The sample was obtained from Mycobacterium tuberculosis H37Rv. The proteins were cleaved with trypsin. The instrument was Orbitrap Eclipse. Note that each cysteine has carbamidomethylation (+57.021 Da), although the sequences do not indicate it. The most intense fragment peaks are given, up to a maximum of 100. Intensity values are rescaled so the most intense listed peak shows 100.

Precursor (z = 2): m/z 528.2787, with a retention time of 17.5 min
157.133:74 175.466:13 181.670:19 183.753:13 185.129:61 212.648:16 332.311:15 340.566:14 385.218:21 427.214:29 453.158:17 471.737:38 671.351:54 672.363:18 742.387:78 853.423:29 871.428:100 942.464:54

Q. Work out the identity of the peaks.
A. 385.218: y(3) +HTK; 671.351: y(6) +SQA; 742.387: y(7) +A; 871.428: y(8) +E; 942.464: y(9) +A; 471.737: y(9)(2+); 185.129: b(2) +LA; 853.423: y(8)-H2O; 427.214: y(8)-H2O(2+); 157.133: a(2)

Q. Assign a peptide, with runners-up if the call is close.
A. LAEASQAHTK (very strong, 99%)

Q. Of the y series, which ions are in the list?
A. y3, y6, y7, y8 and y9.

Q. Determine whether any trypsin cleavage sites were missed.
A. No missed cleavages.

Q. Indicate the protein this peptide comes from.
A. ATP synthase subunit b-delta (atpFH, P9WPV3), residues 51 to 60.